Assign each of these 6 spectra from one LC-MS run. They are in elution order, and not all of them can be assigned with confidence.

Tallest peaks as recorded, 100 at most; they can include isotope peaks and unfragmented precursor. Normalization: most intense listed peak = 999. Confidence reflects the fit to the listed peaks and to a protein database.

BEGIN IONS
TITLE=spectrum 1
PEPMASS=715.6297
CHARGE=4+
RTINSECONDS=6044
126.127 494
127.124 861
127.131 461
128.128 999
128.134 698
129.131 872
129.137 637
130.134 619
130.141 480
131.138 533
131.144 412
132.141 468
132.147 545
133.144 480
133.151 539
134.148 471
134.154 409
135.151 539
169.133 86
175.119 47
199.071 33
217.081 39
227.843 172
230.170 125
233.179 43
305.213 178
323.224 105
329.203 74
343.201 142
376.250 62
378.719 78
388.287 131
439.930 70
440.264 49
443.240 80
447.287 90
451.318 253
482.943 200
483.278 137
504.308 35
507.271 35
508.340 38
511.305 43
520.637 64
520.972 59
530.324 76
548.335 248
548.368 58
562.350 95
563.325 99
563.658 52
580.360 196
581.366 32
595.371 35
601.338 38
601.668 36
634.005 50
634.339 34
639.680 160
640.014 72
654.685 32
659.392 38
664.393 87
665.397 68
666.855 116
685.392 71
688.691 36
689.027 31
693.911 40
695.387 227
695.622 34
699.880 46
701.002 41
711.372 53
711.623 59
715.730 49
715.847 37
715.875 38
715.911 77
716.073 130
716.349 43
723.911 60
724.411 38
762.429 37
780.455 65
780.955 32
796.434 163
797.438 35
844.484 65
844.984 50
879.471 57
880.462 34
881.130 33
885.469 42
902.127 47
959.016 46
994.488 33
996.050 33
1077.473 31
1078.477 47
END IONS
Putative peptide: [TMTpro]-AATHAEK[TMTpro]ELQNDM[Oxidation]TDEK[TMTpro]
Certainty: 0.99
Also possible: -
PTMs: a TMTpro tag on the N-terminus, a TMTpro tag on K7, oxidation on M13 and a TMTpro tag on K17 | Precursor mass error: -0.2 ppm | Bond coverage: 16 of 16 | Neutral mass: 2858.490 Da | Residues the ladder does not order: none
Fragment matches: tag reporter = 126.127, tag reporter = 127.124, tag reporter = 127.131, tag reporter = 128.128, tag reporter = 128.134, tag reporter = 129.131, tag reporter = 129.137, tag reporter = 130.134, tag reporter = 130.141, tag reporter = 131.138, tag reporter = 131.144, tag reporter = 132.141, tag reporter = 132.147, tag reporter = 133.144, tag reporter = 133.151, tag reporter = 134.148, tag reporter = 134.154, tag reporter = 135.151, int TD-18 = 199.071, int TD = 217.081, cleaved tag = 305.213, b4^2+ = 343.201, b1 = 376.250, b5^2+ = 378.719, b7^3+ = 439.930, b7^3+ iso1 = 440.264, b6^2+ = 443.240, b2 = 447.287, y1 = 451.318, b8^3+ = 482.943, b8^3+ iso1 = 483.278, b9^3+ = 520.637, b9^3+ iso1 = 520.972, b3-18 = 530.324, b3 = 548.335, y2-18 = 562.350, b10^3+ = 563.325, b10^3+ iso1 = 563.658, y2 = 580.360, y2 iso1 = 581.366, b11^3+ = 601.338, b11^3+ iso1 = 601.668, b12^3+ = 639.680, b12^3+ iso1 = 640.014, b7^2+ = 659.392, b4 = 685.392, b13^3+ = 688.691, b13^3+ iso1 = 689.027, y3 = 695.387, prec-17^4+ = 711.372, prec-17^4+ iso1 = 711.623, b8^2+ = 723.911, b8^2+ iso1 = 724.411, int AEK[TMTpro]E = 762.429, b9^2+ = 780.455, b9^2+ iso1 = 780.955, y4 = 796.434, y4 iso1 = 797.438, b10^2+ = 844.484, b10^2+ iso1 = 844.984, y5-64 = 879.471, b6 = 885.469, b12^2+ = 959.016

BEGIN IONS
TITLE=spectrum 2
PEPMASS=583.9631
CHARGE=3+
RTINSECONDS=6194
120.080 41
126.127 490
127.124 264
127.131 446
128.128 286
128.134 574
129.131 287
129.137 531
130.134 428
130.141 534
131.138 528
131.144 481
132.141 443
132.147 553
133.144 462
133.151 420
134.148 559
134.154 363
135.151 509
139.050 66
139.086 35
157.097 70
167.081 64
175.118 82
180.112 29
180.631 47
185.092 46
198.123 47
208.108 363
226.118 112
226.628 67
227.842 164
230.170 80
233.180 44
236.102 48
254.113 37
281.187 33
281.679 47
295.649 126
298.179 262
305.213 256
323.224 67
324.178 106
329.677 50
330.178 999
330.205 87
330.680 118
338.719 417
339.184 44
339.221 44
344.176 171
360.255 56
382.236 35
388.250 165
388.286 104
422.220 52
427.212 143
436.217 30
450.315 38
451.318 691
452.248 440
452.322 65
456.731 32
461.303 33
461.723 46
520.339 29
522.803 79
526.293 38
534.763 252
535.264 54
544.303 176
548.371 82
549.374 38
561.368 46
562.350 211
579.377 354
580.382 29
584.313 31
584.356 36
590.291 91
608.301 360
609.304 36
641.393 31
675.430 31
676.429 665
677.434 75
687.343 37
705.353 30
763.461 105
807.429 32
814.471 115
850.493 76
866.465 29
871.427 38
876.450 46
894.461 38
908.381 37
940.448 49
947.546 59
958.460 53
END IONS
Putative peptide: [TMTpro]-M[Oxidation]SS[Phospho]PPSSPQK[TMTpro]
Certainty: 0.85
Also possible: [TMTpro]-M[Oxidation]S[Phospho]SPPSSPQK[TMTpro] (0.15)
These differ only in where the modification sits.
PTMs: a TMTpro tag on the N-terminus, oxidation on M1, phosphorylation on S3 and a TMTpro tag on K10 | Precursor mass error: +0.5 ppm | Bond coverage: 8 of 9 | Neutral mass: 1748.867 Da | Residues the ladder does not order: S2-S3
Fragment matches (best match): tag reporter = 126.127, tag reporter = 127.124, tag reporter = 127.131, tag reporter = 128.128, tag reporter = 128.134, tag reporter = 129.131, tag reporter = 129.137, tag reporter = 130.134, tag reporter = 130.141, tag reporter = 131.138, tag reporter = 131.144, tag reporter = 132.141, tag reporter = 132.147, tag reporter = 133.144, tag reporter = 133.151, tag reporter = 134.148, tag reporter = 134.154, tag reporter = 135.151, y2-17^2+ = 281.679, cleaved tag = 305.213, y3-17^2+ = 330.205, y3^2+ = 338.719, y3^2+ iso1 = 339.221, y4^2+ = 382.236, y1 = 451.318, b1 = 452.248, y1 iso1 = 452.322, y7^2+ = 522.803, y2-18 = 561.368, y2-17 = 562.350, y2 = 579.377, y2 iso1 = 580.382, b3-98 = 608.301, b3-98 iso1 = 609.304, y3 = 676.429, y3 iso1 = 677.434, b4-98 = 705.353, y4 = 763.461, y5 = 850.493, y6 = 947.546

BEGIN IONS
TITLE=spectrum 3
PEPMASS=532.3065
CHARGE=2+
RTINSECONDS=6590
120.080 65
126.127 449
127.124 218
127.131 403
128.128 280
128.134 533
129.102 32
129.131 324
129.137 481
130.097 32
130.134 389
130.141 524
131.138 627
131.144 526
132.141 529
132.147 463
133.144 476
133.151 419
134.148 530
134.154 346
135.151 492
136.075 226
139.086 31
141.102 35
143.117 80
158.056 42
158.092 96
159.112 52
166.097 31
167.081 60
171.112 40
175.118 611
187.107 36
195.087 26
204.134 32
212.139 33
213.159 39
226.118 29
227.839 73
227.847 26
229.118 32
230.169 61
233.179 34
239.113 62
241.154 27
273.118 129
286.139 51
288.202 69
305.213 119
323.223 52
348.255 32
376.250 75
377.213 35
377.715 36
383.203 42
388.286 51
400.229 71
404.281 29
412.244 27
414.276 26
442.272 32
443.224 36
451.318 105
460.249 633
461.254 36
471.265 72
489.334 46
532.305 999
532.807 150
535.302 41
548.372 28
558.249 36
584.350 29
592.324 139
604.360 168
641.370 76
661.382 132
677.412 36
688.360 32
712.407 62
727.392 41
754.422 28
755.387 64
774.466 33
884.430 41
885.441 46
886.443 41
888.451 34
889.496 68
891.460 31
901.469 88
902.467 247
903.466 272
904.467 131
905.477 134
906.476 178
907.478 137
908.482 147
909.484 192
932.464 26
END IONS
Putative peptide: [TMTpro]-AIDGLDR
Certainty: 0.99
Also possible: -
PTMs: a TMTpro tag on the N-terminus | Precursor mass error: -0.9 ppm | Bond coverage: 6 of 6 | Neutral mass: 1062.598 Da | Residues the ladder does not order: none
Fragment matches: tag reporter = 126.127, tag reporter = 127.124, tag reporter = 127.131, tag reporter = 128.128, tag reporter = 128.134, tag reporter = 129.131, tag reporter = 129.137, tag reporter = 130.134, tag reporter = 130.141, tag reporter = 131.138, tag reporter = 131.144, tag reporter = 132.141, tag reporter = 132.147, tag reporter = 133.144, tag reporter = 133.151, tag reporter = 134.148, tag reporter = 134.154, tag reporter = 135.151, y1-17 = 158.092, y1 = 175.118, y2-17 = 273.118, int IDG = 286.139, cleaved tag = 305.213, a1 = 348.255, b1 = 376.250, y4-17 = 443.224, y4 = 460.249, y4 iso1 = 461.254, b2 = 489.334, prec^2+ = 532.305, prec^2+ iso1 = 532.807, y5-17 = 558.249, b3 = 604.360, b4 = 661.382, y6 = 688.360, b5 = 774.466, b6 = 889.496

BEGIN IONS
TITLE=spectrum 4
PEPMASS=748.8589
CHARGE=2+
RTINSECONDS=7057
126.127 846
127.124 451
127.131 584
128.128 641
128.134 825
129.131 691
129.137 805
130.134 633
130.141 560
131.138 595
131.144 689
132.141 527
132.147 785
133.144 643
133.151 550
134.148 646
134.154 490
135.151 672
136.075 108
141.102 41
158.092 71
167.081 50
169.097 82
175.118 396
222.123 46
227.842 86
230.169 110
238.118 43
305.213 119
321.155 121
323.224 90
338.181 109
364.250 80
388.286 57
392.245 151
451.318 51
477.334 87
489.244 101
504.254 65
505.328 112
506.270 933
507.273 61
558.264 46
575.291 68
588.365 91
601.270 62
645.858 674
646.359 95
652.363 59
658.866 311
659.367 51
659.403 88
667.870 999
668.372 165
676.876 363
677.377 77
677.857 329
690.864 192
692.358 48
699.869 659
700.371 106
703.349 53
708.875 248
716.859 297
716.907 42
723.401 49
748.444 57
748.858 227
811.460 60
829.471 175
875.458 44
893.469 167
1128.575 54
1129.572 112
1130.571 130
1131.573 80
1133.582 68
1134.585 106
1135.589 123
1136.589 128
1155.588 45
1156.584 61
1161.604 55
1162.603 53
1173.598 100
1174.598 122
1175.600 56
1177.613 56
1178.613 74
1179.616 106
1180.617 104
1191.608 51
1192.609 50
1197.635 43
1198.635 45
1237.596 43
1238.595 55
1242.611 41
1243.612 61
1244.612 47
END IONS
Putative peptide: [TMTpro]-SLM[Oxidation]ATS[Phospho]PAYR
Certainty: 0.98
Also possible: -
PTMs: a TMTpro tag on the N-terminus, oxidation on M3 and phosphorylation on S6 | Precursor mass error: -2.3 ppm | Bond coverage: 7 of 9 | Neutral mass: 1495.703 Da | Residues the ladder does not order: T5-S6, P7-A8
Fragment matches: tag reporter = 126.127, tag reporter = 127.124, tag reporter = 127.131, tag reporter = 128.128, tag reporter = 128.134, tag reporter = 129.131, tag reporter = 129.137, tag reporter = 130.134, tag reporter = 130.141, tag reporter = 131.138, tag reporter = 131.144, tag reporter = 132.141, tag reporter = 132.147, tag reporter = 133.144, tag reporter = 133.151, tag reporter = 134.148, tag reporter = 134.154, tag reporter = 135.151, imm. Y = 136.075, y1-17 = 158.092, y1 = 175.118, cleaved tag = 305.213, y2-17 = 321.155, y2 = 338.181, a1 = 364.250, b1 = 392.245, a2 = 477.334, y4-17 = 489.244, y9-98^2+ = 504.254, b2 = 505.328, y4 = 506.270, y4 iso1 = 507.273, y5-98 = 575.291, b3-64 = 588.365, b3 = 652.363, b4-64 = 659.403, prec-98^2+ = 699.869, prec-98^2+ iso1 = 700.371, prec-64^2+ = 716.859, b4 = 723.401, prec^2+ = 748.858, b6-98 = 893.469

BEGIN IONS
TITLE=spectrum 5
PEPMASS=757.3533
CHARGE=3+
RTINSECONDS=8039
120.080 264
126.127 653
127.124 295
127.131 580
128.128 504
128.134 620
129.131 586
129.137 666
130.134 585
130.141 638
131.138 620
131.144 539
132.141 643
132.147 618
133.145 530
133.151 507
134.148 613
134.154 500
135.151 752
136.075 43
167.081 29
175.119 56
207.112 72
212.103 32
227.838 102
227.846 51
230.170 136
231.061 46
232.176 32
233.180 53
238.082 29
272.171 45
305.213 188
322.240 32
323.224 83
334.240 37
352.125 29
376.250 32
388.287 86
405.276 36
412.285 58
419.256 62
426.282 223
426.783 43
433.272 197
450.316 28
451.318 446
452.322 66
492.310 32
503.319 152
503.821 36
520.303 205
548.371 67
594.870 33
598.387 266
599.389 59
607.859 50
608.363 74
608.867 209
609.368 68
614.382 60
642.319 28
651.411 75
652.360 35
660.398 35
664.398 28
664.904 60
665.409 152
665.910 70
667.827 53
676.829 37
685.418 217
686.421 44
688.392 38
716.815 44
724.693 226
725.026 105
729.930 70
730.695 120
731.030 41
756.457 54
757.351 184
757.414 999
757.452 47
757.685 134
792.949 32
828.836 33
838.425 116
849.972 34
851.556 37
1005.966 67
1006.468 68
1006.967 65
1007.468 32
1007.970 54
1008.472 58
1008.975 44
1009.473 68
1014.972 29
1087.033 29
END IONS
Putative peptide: [TMTpro]-AFEADYGRS[Phospho]C[Carbamidomethyl]DYK[TMTpro]
Certainty: 0.98
Also possible: -
PTMs: a TMTpro tag on the N-terminus, phosphorylation on S9, carbamidomethylation on C10 and a TMTpro tag on K13 | Precursor mass error: +0.4 ppm | Bond coverage: 5 of 12 | Neutral mass: 2269.038 Da | Residues the ladder does not order: F2-E3, A4-D5, Y6-D11
Fragment matches: imm. F = 120.080, tag reporter = 126.127, tag reporter = 127.124, tag reporter = 127.131, tag reporter = 128.128, tag reporter = 128.134, tag reporter = 129.131, tag reporter = 129.137, tag reporter = 130.134, tag reporter = 130.141, tag reporter = 131.138, tag reporter = 131.144, tag reporter = 132.141, tag reporter = 132.147, tag reporter = 133.145, tag reporter = 133.151, tag reporter = 134.148, tag reporter = 134.154, tag reporter = 135.151, imm. Y = 136.075, cleaved tag = 305.213, b1 = 376.250, y1 = 451.318, y1 iso1 = 452.322, y2 = 614.382, b9-98^2+ = 642.319, b3 = 652.360, y8-98^2+ = 667.827, y8^2+ = 716.815, prec-98^3+ = 724.693, prec-98^3+ iso1 = 725.026, prec^3+ = 757.351, prec^3+ iso1 = 757.685, b11^2+ = 828.836, b5 = 838.425

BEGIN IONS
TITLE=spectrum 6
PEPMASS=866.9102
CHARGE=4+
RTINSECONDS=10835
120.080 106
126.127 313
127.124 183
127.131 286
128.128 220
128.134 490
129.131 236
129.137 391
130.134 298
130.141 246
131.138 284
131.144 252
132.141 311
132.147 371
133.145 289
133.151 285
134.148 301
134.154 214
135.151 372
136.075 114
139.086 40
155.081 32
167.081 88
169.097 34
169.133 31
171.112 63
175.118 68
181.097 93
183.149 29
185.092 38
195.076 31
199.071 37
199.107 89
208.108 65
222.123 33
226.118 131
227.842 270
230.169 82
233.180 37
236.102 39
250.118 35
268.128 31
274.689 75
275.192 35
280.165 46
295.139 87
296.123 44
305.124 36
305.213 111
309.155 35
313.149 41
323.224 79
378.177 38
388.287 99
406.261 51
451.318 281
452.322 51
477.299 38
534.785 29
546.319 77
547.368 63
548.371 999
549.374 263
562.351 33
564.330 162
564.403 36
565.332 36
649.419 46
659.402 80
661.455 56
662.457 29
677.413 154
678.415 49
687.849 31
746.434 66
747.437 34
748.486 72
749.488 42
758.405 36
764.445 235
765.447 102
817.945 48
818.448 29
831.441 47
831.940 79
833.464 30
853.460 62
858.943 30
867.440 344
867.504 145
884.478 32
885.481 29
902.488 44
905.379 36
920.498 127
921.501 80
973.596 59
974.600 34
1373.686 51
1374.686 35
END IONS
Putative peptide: [TMTpro]-TASISSS[Phospho]PSEGTPTVGSYGC[Carbamidomethyl]T[Phospho]PQSLPK[TMTpro]
Certainty: 0.35
Also possible: [TMTpro]-TASISS[Phospho]SPSEGTPTVGSYGC[Carbamidomethyl]T[Phospho]PQSLPK[TMTpro] (0.10); [TMTpro]-TASISSS[Phospho]PSEGT[Phospho]PTVGSYGC[Carbamidomethyl]TPQSLPK[TMTpro] (0.10); [TMTpro]-TASISSSPSEGT[Phospho]PTVGSYGC[Carbamidomethyl]T[Phospho]PQSLPK[TMTpro] (0.05); other (0.40)
These differ only in where the modification sits.
Neutral mass: 3463.612 Da
Fragment matches (best match): tag reporter = 126.127, tag reporter = 127.124, tag reporter = 127.131, tag reporter = 128.128, tag reporter = 128.134, tag reporter = 129.131, tag reporter = 129.137, tag reporter = 130.134, tag reporter = 130.141, tag reporter = 131.138, tag reporter = 131.144, tag reporter = 132.141, tag reporter = 132.147, tag reporter = 133.145, tag reporter = 133.151, tag reporter = 134.148, tag reporter = 134.154, tag reporter = 135.151, imm. Y = 136.075, int PS-18 = 167.081, int TP-28 = 171.112, int TP-18 = 181.097, int PS = 185.092, int TP = 199.107, int PQ = 226.118, y2^2+ = 274.689, y2^2+ iso1 = 275.192, int PQS-18 = 295.139, cleaved tag = 305.213, int PQS = 313.149, b1 = 406.261, y1 = 451.318, y1 iso1 = 452.322, b2 = 477.299, b3-18 = 546.319, y2 = 548.371, y2 iso1 = 549.374, b3 = 564.330, b3 iso1 = 565.332, a4 = 649.419, b4-18 = 659.402, y3 = 661.455, y3 iso1 = 662.457, b4 = 677.413, b4 iso1 = 678.415, b5-18 = 746.434, b5-18 iso1 = 747.437, y4 = 748.486, y4 iso1 = 749.488, b5 = 764.445, b5 iso1 = 765.447, b6-18 = 833.464, b7-98 = 920.498, b7-98 iso1 = 921.501, y6 = 973.596, y6 iso1 = 974.600

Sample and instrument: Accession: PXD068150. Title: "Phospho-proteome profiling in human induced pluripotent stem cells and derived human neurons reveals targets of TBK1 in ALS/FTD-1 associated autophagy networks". Sampled organism(s): Homo sapiens. The study identifies TBK1 phosphorylation targets linked to ALS/FTD by comparing isogenic induced pluripotent stem cell lines with different TBK1 genotypes, both as proliferating stem cells and as induced excitatory neurons. Samples were multiplexed with TMTpro 18-plex labels and analysed by phosphoproteomics normalised to protein abundance. Sample details: method: TMTpro 18-plex, Orbitrap HCD MS2. The digesting enzyme was trypsin. The fragments were produced by HCD.